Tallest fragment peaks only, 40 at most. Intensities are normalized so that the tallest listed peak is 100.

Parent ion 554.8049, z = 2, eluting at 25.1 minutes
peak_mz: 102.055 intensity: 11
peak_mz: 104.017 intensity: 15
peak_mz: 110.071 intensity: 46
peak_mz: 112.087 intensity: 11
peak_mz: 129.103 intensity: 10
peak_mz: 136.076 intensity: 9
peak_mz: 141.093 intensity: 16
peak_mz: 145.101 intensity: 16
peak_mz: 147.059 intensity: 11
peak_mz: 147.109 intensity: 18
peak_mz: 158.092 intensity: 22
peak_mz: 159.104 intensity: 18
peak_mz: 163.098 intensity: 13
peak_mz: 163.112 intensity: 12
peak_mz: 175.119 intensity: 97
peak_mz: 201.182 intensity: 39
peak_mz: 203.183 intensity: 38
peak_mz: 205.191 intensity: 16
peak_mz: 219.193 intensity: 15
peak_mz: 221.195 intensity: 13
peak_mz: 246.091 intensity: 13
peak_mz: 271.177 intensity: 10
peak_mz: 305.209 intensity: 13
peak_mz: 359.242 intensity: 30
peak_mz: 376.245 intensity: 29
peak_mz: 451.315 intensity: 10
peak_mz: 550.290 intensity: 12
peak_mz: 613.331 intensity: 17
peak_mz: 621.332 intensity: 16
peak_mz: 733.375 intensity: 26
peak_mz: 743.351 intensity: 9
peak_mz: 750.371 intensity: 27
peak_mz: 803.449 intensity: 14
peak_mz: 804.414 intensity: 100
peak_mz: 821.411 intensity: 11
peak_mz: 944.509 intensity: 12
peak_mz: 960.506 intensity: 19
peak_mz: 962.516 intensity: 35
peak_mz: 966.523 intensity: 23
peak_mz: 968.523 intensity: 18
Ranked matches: {"(itraq8)-AC(pam)AEALR": "strong"}
Mods: an iTRAQ 8-plex tag on the N-terminus and propionamide on C2
Molecular formula: C39[13C]7H81N14[15N]O14S
Calculated mass: 1107.6013 Da
Precursor mass error: -5.5 ppm
Matched intensity: 34%
Precursor neutral mass: 1107.595 Da
Residues whose order the peaks leave open: none
Explained peaks: y1 (175.119), y3 (359.242), y6 (733.375), b1 (376.245), b2 (550.290), b3 (621.332), b4 (750.371), b5 (821.411), y1-NH3 (158.092), y2-NH3 (271.177), imm(E) (102.055), imm(R-NH3) (112.087)

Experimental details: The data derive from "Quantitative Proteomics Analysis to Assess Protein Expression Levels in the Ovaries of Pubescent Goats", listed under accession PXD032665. The sample comes from Capra hircus. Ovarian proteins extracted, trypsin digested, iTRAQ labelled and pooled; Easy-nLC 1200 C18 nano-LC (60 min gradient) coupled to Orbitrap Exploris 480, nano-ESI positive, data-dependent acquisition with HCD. The sample: strain: Anhui white goat; material: ovary; itraq mix: prepubertal and pubertal ovaries. The protease here was trypsin.